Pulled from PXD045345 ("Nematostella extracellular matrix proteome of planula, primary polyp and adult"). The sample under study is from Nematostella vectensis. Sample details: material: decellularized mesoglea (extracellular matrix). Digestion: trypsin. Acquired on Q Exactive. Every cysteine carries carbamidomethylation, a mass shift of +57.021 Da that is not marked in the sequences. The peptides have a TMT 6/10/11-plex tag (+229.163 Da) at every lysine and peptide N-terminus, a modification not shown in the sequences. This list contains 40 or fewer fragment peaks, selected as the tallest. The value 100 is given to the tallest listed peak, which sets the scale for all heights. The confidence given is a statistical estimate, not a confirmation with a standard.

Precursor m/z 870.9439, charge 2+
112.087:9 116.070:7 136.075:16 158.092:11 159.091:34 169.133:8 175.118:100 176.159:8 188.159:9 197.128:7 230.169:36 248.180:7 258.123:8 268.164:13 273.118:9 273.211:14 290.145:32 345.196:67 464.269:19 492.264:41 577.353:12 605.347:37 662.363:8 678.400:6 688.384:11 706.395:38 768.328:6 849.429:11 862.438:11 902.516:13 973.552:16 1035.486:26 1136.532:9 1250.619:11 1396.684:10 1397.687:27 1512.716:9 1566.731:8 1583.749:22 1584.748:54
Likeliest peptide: DFLTPVAWYEDR, probability 0.99
Modifications: only the fixed ones
Molecular formula: C79[13C]4H118N17[15N]O23
Calculated mass: 1739.8722 Da
Precursor mass error: +0.6 ppm
Matched intensity: 74%
Measured neutral mass: 1739.873 Da
Residues whose order the peaks leave open: P5-V6, W8-E10
Ions assigned: 175.12 [y1], 290.15 [y2], 768.33 [y5], 1035.49 [y8], 1136.53 [y9], 1396.68 [y11], 345.20 [b1], 492.26 [b2], 605.35 [b3], 706.40 [b4], 902.52 [b6], 973.55 [b7], 158.09 [y1-NH3], 273.12 [y2-NH3], 688.38 [b4-H2O], 464.27 [a2], 577.35 [a3], 678.40 [a4], 169.13 [int(PV-CO)], 197.13 [int(PV)], 258.12 [int(AW)], 268.16 [int(PVA)], 112.09 [Imm-R-NH3], 136.08 [Imm-Y], 159.09 [Imm-W], 230.17 [cleaved tag]